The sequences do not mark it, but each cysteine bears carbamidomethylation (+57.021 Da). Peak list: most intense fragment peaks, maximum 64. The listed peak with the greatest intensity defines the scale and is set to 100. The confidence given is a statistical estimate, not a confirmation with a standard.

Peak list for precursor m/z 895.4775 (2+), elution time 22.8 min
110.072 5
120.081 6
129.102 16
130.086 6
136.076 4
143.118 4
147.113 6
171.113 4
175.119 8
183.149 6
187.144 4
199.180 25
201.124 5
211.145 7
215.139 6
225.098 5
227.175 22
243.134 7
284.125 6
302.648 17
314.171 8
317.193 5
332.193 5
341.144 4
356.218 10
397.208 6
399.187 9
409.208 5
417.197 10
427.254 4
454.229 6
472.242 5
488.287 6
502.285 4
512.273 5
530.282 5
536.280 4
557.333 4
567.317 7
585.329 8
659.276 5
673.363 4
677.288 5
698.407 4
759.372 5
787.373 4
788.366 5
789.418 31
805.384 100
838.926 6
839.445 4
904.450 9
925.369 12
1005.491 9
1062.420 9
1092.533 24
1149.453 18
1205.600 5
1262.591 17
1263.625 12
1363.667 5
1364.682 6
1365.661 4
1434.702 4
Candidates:
  LLEATGISTVPGS[Formyl]GFGQK, probability 85%
  none of these, probability 15%
Modifications: formylation on S13 | Chemical formula: C79H128N20O27 | Calculated mass: 1788.9258 Da | Cleavages seen: 12 of 17 | Stretches of unproven order: T5-G6, P11-S13, G14-F15, G16-Q17
Labelled peaks: {"805.384": "y8", "199.180": "a2", "1092.533": "y11", "227.175": "b2", "129.102": "y1-H2O", "356.218": "b3", "904.450": "y9", "1005.491": "y10", "585.329": "b6", "314.171": "int(LEA)", "567.317": "b6-H2O", "243.134": "int(LE)", "147.113": "y1", "1364.682": "y14 13C", "215.139": "int(LE-CO)", "130.086": "y1-NH3", "120.081": "immonium F", "838.926": "y17²⁺", "1363.667": "y14", "1205.600": "y12", "332.193": "y3", "201.124": "int(IS)", "788.366": "y8-NH3", "536.280": "y5", "698.407": "b7", "143.118": "int(GI-CO)", "171.113": "int(GI)", "787.373": "y8-H2O", "1434.702": "y15", "557.333": "a6", "427.254": "b4"}

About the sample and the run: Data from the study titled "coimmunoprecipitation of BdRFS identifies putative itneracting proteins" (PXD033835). Species sampled: Brachypodium distachyon. Experimental condition: material: leaf; health: healthy; extract: co-immunoprecipitation eluate, in-gel trypsin digest. Proteolysis: trypsin. These are HCD spectra acquired on Q Exactive HF.